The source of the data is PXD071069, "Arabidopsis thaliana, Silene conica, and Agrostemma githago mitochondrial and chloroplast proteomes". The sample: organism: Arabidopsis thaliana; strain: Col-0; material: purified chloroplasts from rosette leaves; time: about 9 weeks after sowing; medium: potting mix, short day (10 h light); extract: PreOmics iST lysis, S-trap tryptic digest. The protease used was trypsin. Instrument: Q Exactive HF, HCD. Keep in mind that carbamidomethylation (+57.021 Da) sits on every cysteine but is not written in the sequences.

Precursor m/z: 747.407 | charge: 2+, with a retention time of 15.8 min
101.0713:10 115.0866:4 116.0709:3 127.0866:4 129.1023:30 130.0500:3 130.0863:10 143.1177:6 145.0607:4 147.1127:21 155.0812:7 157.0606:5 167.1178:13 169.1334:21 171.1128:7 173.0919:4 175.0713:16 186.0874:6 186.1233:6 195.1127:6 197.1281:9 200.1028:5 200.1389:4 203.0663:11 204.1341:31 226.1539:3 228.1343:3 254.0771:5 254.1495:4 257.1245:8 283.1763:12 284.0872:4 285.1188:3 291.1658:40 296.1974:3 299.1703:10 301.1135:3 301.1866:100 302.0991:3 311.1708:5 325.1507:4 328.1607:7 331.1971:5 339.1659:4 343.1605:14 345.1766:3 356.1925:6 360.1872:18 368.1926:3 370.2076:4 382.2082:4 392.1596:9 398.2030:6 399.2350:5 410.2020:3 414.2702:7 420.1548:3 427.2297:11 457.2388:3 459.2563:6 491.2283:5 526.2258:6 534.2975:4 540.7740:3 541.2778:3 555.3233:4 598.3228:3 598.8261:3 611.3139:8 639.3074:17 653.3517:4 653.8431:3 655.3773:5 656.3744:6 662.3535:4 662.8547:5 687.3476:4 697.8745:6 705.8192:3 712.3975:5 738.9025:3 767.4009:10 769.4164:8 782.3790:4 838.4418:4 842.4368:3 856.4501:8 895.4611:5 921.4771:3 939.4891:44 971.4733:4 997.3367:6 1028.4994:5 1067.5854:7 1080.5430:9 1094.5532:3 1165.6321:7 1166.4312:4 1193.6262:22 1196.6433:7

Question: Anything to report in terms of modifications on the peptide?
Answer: None.

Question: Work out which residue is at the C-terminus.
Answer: Lysine, symbol K.

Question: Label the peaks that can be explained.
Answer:
* 147.1127 = y1 +K
* 204.1341 = y2 +G
* 301.1866 = y3 +P
* 414.2702 = y4 +L
* 656.3744 = y7 +GGQ
* 842.4368 = y9 +GE
* 939.4891 = y10 +P
* 1067.5854 = y11 +K
* 534.2975 = y11^2
* 598.3228 = y13^2 +GA
* 662.3535 = y14^2 +Q
* 697.8745 = y15^2 +A
* 171.1128 = b2 +VA
* 299.1703 = b3 +Q
* 356.1925 = b4 +G
* 427.2297 = b5 +A
* 555.3233 = b6 +K
* 838.4418 = b9 +PGE
* 895.4611 = b10 +G
* 1080.5430 = b12 +GQ
* 540.7740 = b12^2
* 1193.6262 = b13 +L
* 129.1023 = y1-18
* 130.0863 = y1-17
* 186.1233 = y2-18
* 283.1763 = y3-18
* 767.4009 = y8-18
* 921.4771 = y10-18
* 653.3517 = y14-18^2
* 653.8431 = y14-17^2
* 339.1659 = b4-17
* 410.2020 = b5-17
* 143.1177 = a2
* 399.2350 = a5
* 1165.6321 = a13
* 127.0866 = internal PG-28
* 155.0812 = internal PG
* 186.0874 = internal QG
* 200.1028 = internal AQ
* 200.1389 = internal AK
* 226.1539 = internal KP
* 257.1245 = internal AQG
* 301.1135 = internal GEGG
* 328.1607 = internal AQGA
* 526.2258 = internal PGEGGQ
* 101.0713 = Imm-Q
* 541.2778 = b12^2 M+1
* 598.8261 = y13^2 M+1
* 662.8547 = y14^2 M+1

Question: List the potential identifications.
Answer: VAQGAKPGEGGQLPGK
Posterior probability: 0.99